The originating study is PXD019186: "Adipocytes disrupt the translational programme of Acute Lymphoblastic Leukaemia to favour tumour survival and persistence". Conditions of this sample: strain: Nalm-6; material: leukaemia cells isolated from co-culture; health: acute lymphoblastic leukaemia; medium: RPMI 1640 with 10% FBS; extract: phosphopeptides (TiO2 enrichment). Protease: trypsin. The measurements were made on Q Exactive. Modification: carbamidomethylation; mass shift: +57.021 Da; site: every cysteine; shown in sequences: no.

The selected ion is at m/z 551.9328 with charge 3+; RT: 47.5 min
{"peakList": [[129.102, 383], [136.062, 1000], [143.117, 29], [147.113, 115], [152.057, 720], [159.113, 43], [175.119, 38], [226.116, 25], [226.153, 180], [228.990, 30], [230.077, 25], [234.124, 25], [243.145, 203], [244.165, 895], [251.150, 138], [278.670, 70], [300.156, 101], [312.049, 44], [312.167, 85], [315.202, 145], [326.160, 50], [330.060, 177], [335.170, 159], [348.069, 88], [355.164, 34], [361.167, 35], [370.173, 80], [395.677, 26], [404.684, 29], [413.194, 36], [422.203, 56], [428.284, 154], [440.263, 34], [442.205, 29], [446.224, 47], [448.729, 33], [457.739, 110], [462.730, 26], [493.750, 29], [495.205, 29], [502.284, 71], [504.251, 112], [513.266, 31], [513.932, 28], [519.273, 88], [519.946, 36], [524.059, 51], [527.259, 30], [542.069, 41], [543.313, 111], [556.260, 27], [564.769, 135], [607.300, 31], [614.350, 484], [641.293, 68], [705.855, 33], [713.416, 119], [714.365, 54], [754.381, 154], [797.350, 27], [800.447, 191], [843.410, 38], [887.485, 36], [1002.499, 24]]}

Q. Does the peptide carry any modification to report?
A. Yes, the peptide has phosphorylation on S3.

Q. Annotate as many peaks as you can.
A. 147.113 y1 | 244.165 y2 | 315.202 y3 | 428.284 y4 | 543.313 y5 | 614.350 y6 | 713.416 y7 | 800.447 y8 | 887.485 y9 | 243.145 b2 | 129.102 y1-H2O | 226.153 y2-H2O | 714.365 y14-H3PO4++ | 226.116 b2-NH3 | 312.167 b3-H3PO4 | 440.263 b4-H3PO4 | 335.170 b6-H3PO4++ | 422.203 b8-H3PO4++ | 564.769 b11-H3PO4++ | 519.273 parent-H3PO4+++ | 230.077 int. ND | 300.156 int. ADL

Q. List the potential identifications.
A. KNS(+79.97)KNDSSVADLAPK
Estimated confidence: 0.99

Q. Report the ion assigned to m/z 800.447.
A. The signal at m/z 800.447 is annotated y8: the last 8 residues (SVADLAPK), charge 1+.

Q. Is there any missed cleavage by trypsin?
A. 2 missed, following K1 and K4.

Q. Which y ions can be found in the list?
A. y1, y2, y3, y4, y5, y6, y7, y8 and y9.

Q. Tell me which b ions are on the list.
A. b2.